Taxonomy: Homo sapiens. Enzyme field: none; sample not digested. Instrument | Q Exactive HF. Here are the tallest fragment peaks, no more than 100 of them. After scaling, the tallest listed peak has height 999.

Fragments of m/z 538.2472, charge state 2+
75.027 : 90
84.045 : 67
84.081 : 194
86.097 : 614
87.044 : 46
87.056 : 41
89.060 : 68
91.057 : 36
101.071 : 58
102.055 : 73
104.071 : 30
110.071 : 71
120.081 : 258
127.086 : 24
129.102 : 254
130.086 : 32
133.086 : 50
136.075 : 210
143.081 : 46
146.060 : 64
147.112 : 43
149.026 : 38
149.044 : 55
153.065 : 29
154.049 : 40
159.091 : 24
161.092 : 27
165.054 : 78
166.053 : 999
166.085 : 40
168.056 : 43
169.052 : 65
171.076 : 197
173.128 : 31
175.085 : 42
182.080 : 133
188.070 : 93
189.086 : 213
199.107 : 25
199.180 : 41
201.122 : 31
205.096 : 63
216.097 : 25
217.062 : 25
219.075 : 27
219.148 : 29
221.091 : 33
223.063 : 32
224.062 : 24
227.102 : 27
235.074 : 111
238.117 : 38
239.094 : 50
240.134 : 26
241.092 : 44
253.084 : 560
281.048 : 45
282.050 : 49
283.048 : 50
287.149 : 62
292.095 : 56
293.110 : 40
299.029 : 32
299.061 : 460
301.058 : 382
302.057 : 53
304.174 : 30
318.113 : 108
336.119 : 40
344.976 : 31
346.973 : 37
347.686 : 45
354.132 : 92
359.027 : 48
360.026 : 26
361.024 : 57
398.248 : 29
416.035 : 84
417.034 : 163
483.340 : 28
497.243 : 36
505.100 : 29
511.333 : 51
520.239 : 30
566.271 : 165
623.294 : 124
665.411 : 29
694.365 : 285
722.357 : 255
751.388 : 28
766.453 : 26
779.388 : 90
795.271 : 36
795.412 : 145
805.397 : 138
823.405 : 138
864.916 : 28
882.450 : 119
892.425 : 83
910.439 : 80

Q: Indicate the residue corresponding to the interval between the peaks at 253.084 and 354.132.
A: The gap equals 101.048 and corresponds to threonine (T), which has a residue mass of 101.048.

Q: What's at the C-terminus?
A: It is methionine (M).

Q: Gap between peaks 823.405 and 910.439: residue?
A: Gap: 87.034 | Match: serine (S) | Residue mass: 87.032

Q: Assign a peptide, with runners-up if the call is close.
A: FRFDGVTSM[Oxidation]
Est. probability: 0.99

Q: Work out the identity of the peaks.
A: 102.055 y1-CH4SO, 120.081 F immonium, 166.053 y1, 189.086 y2-CH4SO, 235.074 y2-H2O, 253.084 y2, 287.149 b2-NH3, 304.174 b2, 336.119 y3-H2O, 354.132 y3, 566.271 b4, 623.294 b5, 694.365 a6, 722.357 b6, 795.412 a7, 805.397 b7-H2O, 823.405 b7, 882.450 a8, 892.425 b8-H2O, 910.439 b8

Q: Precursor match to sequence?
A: Calc. m/z 538.2475, error -0.5 ppm.

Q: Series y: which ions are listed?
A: y1, y2 and y3.